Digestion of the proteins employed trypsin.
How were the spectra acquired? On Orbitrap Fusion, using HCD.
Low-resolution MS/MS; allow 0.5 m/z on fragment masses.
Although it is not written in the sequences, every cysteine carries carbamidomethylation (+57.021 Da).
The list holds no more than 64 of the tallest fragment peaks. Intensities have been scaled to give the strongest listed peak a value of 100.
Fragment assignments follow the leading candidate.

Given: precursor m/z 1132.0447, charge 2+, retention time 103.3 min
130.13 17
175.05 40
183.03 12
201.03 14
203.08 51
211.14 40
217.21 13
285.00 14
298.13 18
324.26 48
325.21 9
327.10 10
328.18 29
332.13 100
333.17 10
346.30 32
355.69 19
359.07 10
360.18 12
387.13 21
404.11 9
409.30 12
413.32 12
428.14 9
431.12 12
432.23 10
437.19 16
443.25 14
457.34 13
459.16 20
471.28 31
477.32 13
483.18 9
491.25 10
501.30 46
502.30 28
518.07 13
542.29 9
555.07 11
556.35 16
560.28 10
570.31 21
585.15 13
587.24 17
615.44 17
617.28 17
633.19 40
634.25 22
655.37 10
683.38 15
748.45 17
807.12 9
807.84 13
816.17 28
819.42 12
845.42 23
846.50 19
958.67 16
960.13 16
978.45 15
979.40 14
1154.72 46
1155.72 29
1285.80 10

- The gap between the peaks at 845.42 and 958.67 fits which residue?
  gap=113.25; residue=leucine or isoleucine (L/I); residue mass=113.08

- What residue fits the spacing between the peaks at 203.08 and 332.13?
  The match is glutamate (E): gap 129.05, residue mass 129.04.

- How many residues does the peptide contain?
  It has 20 residues.

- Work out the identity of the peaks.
  332.13,b3
203.08,b2
501.30,y5
1154.72,y11
175.05,a2
633.19,b5
1155.72,y11 isotope
816.17,y15++
845.42,y8
130.13,y1-NH3
615.44,y6
958.67,y9
978.45,b8
518.07,b4
1285.80,y12
404.11,y4

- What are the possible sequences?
  MAEWDPFTMPVITENPGTVK
Confidence in the match: very strong